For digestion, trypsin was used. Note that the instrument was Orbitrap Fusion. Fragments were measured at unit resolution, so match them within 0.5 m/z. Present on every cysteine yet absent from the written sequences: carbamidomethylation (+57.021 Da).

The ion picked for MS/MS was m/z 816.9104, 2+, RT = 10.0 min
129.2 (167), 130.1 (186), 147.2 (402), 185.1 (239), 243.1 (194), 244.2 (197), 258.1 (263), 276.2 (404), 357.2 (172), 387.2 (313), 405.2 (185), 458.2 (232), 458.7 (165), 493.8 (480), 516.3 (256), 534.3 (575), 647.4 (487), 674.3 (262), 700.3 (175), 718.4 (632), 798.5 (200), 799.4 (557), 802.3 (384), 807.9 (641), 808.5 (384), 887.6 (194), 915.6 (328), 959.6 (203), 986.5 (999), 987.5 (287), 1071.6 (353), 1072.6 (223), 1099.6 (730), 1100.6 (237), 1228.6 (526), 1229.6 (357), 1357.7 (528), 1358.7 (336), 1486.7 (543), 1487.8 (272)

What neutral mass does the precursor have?
Using (m/z − 1.00728) × 2, the mass is 1631.806 Da.

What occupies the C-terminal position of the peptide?
Lysine, i.e. K.

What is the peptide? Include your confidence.
ARTESEQIAIEEEK, very strong

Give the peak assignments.
147.2 y_1 | 276.2 y_2 | 405.2 y_3 | 534.3 y_4 | 647.4 y_5 | 718.4 y_6 | 959.6 y_8 | 458.2 b_4 | 674.3 b_6 | 802.3 b_7 | 915.6 b_8 | 986.5 b_9 | 493.8 b_9^2 | 1099.6 b_10 | 1228.6 b_11 | 1357.7 b_12 | 1486.7 b_13 | 129.2 y_1-18 | 130.1 y_1-17 | 258.1 y_2-18 | 387.2 y_3-18 | 516.3 y_4-18 | 700.3 y_6-18 | 887.6 a_8 | 807.9 parent-18^2 | 987.5 b_9 isotope | 1100.6 b_10 isotope | 1229.6 b_11 isotope | 1358.7 b_12 isotope | 1487.8 b_13 isotope

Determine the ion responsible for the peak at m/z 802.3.
At m/z 802.3: b_7, corresponding to the first 7 residues (ARTESEQ), charge 1+.

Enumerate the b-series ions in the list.
b4, b6, b7, b8, b9, b10, b11, b12 and b13.

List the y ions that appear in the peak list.
y1, y2, y3, y4, y5, y6 and y8.